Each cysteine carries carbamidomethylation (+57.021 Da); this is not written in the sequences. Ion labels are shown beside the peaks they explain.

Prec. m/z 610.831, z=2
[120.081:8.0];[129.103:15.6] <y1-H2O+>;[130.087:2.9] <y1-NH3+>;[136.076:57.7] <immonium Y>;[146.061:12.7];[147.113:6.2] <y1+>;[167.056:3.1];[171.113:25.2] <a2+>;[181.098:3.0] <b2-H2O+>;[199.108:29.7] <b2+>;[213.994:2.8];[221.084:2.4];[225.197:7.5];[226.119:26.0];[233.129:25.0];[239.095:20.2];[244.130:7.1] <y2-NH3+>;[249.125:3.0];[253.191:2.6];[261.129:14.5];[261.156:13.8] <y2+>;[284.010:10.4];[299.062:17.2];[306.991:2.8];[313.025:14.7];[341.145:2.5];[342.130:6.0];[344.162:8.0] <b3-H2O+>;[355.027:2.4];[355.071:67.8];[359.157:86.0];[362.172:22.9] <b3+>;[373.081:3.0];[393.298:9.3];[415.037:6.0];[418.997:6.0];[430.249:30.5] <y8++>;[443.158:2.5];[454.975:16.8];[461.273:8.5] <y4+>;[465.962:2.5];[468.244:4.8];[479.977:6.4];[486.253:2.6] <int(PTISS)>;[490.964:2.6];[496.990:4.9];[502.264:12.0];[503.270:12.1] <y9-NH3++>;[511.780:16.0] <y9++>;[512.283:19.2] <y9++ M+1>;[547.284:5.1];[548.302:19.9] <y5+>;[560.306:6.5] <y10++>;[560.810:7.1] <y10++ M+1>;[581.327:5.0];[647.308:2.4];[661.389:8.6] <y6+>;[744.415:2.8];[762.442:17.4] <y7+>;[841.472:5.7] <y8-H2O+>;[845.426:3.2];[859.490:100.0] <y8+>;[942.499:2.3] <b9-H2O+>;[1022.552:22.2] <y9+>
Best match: TPYPTISSINK (confidence 0.99)
Modified residues: none
Chemical formula: C55H89N13O18
Theoretical neutral mass: 1219.6449 Da
Matched intensity: 52%
Bonds covered: 9 of 10
From protein: Maleylacetoacetate isomerase (GSTZ1, O43708)
Taxon: Homo sapiens
Neutral mass: 1219.647 Da
Order taken from the database: S8-I9

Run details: The biological source of the sample is Homo sapiens. The fragmentation method was HCD.